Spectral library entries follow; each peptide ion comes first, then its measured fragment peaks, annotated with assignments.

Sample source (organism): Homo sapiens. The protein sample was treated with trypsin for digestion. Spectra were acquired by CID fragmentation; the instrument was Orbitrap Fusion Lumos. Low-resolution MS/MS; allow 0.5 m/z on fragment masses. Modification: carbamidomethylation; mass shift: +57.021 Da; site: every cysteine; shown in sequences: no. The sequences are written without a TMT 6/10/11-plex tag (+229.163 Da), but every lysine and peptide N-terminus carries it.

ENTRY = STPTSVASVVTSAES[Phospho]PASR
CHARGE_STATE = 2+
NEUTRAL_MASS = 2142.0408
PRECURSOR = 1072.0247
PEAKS
pic 418.2 / 16 (b2)
pic 430.2 / 27 (y4)
pic 617.4 / 9
pic 679.6 / 19
pic 703.1 / 12 (b5)
pic 786.2 / 14 (y8-H3PO4)
pic 802.3 / 18 (b6)
pic 873.3 / 15 (b7)
pic 887.3 / 13 (y9-H3PO4)
pic 916.4 / 14
pic 960.6 / 15 (b8)
pic 964.3 / 9
pic 965.7 / 9
pic 973.9 / 37
pic 985.3 / 9 (y9)
pic 986.4 / 37 (y10-H3PO4)
pic 989.4 / 12
pic 992.0 / 12
pic 993.9 / 19
pic 996.2 / 12
pic 998.5 / 56
pic 1000.1 / 11
pic 1001.1 / 43
pic 1002.9 / 14
pic 1005.0 / 36
pic 1007.5 / 11
pic 1008.4 / 14
pic 1014.1 / 84
pic 1031.8 / 17
pic 1032.4 / 11
pic 1033.2 / 22
pic 1038.6 / 19
pic 1039.4 / 33
pic 1040.4 / 10
pic 1041.4 / 19
pic 1042.8 / 26
pic 1043.6 / 11
pic 1044.7 / 14
pic 1045.6 / 9
pic 1047.5 / 100
pic 1048.4 / 10
pic 1050.0 / 13
pic 1053.9 / 58
pic 1054.9 / 18
pic 1055.6 / 14
pic 1059.1 / 33
pic 1063.0 / 19 (precursor-H2O++)
pic 1081.4 / 9
pic 1085.6 / 11 (y11-H3PO4)
pic 1158.6 / 29 (b10)
pic 1172.6 / 12 (y12-H3PO4)
pic 1187.1 / 9
pic 1243.3 / 27
pic 1259.7 / 12 (b11)
pic 1264.2 / 9
pic 1271.2 / 12
pic 1305.7 / 11
pic 1425.4 / 11
pic 1471.6 / 15
pic 1546.8 / 22 (b14)
pic 1615.8 / 54 (b15-H3PO4)
pic 1617.1 / 10
pic 1627.8 / 49 (y17-H3PO4)
pic 1725.9 / 9 (y17)
Conf.: high

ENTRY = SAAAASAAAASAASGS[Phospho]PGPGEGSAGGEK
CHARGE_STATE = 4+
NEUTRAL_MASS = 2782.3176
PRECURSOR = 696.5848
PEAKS
pic 371.3 / 6
pic 376.3 / 21 (y1)
pic 415.8 / 12
pic 417.7 / 4
pic 451.2 / 20
pic 451.9 / 4
pic 486.9 / 28
pic 505.3 / 9 (y2)
pic 521.3 / 21
pic 530.4 / 15 (b4)
pic 557.0 / 67
pic 559.5 / 13 (y10++)
pic 561.6 / 3
pic 562.3 / 18 (y3)
pic 563.3 / 4 (y3 iso1)
pic 565.8 / 18
pic 601.4 / 100 (b5)
pic 602.5 / 4 (b5 iso1)
pic 618.1 / 6
pic 619.3 / 43 (y4)
pic 620.4 / 10 (y4 iso1)
pic 627.4 / 7
pic 630.9 / 6
pic 631.6 / 5
pic 636.4 / 68
pic 643.9 / 3
pic 645.1 / 79 (b14++)
pic 647.9 / 17
pic 658.2 / 5
pic 660.2 / 5
pic 663.2 / 8
pic 664.1 / 11
pic 683.9 / 21
pic 687.8 / 21
pic 690.3 / 12 (y5)
pic 708.0 / 25 (b16-H3PO4++)
pic 708.8 / 15
pic 710.6 / 11
pic 716.5 / 12
pic 719.7 / 11
pic 720.5 / 6
pic 722.4 / 14
pic 727.8 / 5
pic 735.5 / 4
pic 739.4 / 11
pic 741.4 / 12 (b7-H2O)
pic 748.5 / 72 (y14++)
pic 754.6 / 5
pic 756.8 / 7
pic 760.5 / 9 (y6-NH3)
pic 764.8 / 3
pic 770.8 / 10
pic 782.9 / 6
pic 784.9 / 3 (b18-H3PO4++)
pic 792.0 / 31 (y15++)
pic 803.5 / 24
pic 818.6 / 11
pic 827.5 / 32 (y16++)
pic 833.7 / 3
pic 834.5 / 8 (y7)
pic 863.0 / 9 (y17++)
pic 906.4 / 5 (y18++)
pic 926.6 / 4 (b21-H3PO4++)
pic 942.0 / 3 (y19++)
Conf.: fairly high
Other contenders: SAAAASAAAASAAS[Phospho]GSPGPGEGSAGGEK, very low

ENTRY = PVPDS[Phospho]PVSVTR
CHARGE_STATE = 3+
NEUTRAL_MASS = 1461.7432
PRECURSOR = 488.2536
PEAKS
pic 175.2 / 3 (y1)
pic 230.3 / 8
pic 266.2 / 4
pic 276.2 / 8 (y2)
pic 315.4 / 3
pic 329.8 / 13 (y6++)
pic 343.4 / 9
pic 346.4 / 4
pic 351.3 / 7
pic 359.1 / 4
pic 364.4 / 29 (y7-H3PO4++)
pic 375.3 / 18 (y3)
pic 376.3 / 4 (y3 iso1)
pic 379.2 / 6
pic 380.1 / 4
pic 388.9 / 40
pic 398.3 / 3 (a2)
pic 402.9 / 41 (b6-H3PO4++)
pic 404.3 / 10 (y7-H2O++)
pic 425.3 / 4
pic 426.3 / 100 (b2)
pic 427.4 / 11 (b2 iso1)
pic 429.3 / 4
pic 430.4 / 3
pic 431.2 / 3
pic 435.5 / 2
pic 438.4 / 22
pic 439.3 / 16
pic 440.2 / 4
pic 441.0 / 21
pic 443.8 / 18
pic 445.3 / 4
pic 449.7 / 23
pic 460.3 / 9
pic 462.3 / 60 (y4)
pic 463.6 / 9
pic 470.4 / 39 (y9-H3PO4++ or y8++)
pic 471.4 / 12
pic 473.4 / 4
pic 474.2 / 5
pic 476.2 / 6
pic 478.2 / 6
pic 479.3 / 17
pic 495.9 / 4 (b8-H3PO4++)
pic 501.4 / 9 (b7++)
pic 510.3 / 9 (y9-H2O++)
pic 519.3 / 53 (y9++)
pic 535.9 / 8 (b8-H2O++)
pic 540.4 / 6
pic 544.9 / 6
pic 548.2 / 8
pic 561.3 / 23 (y5)
pic 562.3 / 4 (y5 iso1)
pic 571.3 / 4
pic 572.5 / 3
pic 577.9 / 3
pic 585.3 / 4
pic 638.4 / 4 (b4)
pic 644.9 / 3
pic 707.4 / 6 (b5-H3PO4)
pic 795.3 / 7
pic 804.3 / 6
pic 805.3 / 3
pic 842.3 / 5
Conf.: high